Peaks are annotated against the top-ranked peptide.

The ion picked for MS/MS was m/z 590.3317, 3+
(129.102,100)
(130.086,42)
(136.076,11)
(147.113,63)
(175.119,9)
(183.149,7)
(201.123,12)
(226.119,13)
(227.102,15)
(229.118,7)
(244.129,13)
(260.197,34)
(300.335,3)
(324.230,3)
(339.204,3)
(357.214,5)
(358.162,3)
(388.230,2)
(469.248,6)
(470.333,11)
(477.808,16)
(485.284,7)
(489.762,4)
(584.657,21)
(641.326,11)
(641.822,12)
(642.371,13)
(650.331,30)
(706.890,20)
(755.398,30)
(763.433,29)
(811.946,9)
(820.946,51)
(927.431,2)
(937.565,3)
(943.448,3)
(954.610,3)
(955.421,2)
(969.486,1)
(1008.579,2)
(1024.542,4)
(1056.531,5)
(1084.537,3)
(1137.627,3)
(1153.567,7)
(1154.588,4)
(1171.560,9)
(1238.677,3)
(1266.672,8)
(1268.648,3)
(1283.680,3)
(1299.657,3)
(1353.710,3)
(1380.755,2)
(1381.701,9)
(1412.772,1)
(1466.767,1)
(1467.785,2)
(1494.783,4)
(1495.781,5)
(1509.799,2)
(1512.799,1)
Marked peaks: y1 147.113; y2 260.197; y4 470.333; y9 954.610; y9(2+) 477.808; y12(2+) 642.371; y13 1412.772; y13(2+) 706.890; y14(2+) 763.433; y15(2+) 820.946; b2 244.129; b3 357.214; b12 1299.657; b12(2+) 650.331; b14 1509.799; b14(2+) 755.398; b15(2+) 811.946; y1-H2O 129.102; y1-NH3 130.086; b2-H2O 226.119; b2-NH3 227.102; b3-H2O 339.204; b12-H2O(2+) 641.326; b12-NH3(2+) 641.822; precursor-NH3(3+) 584.657; internal DL-CO 201.123; internal DL 229.118; internal PLL 324.230; internal DLE 358.162
Possible peptides:
- KDLEEAEGRLASPLLK (confident)
Mods: none; Formula: C77H133N21O26; Theoretical neutral mass: 1767.9731 Da; Precursor error: +0.1 ppm; Matched intensity: 80%; Bonds covered: 8 of 15; Order not shown by the fragments: E5-E7, G8-S12, P13-L14

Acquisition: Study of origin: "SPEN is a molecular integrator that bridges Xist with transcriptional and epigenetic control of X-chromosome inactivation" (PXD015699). Taxon: Mus musculus. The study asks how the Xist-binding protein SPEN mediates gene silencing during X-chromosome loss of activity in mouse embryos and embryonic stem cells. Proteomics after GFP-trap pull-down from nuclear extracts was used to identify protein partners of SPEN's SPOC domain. Conditions of this sample: material: nuclear extract; extract: GFP-trap immunoprecipitate. The proteins underwent trypsin digestion. Spectra were recorded on Q Exactive HF-X using HCD fragmentation.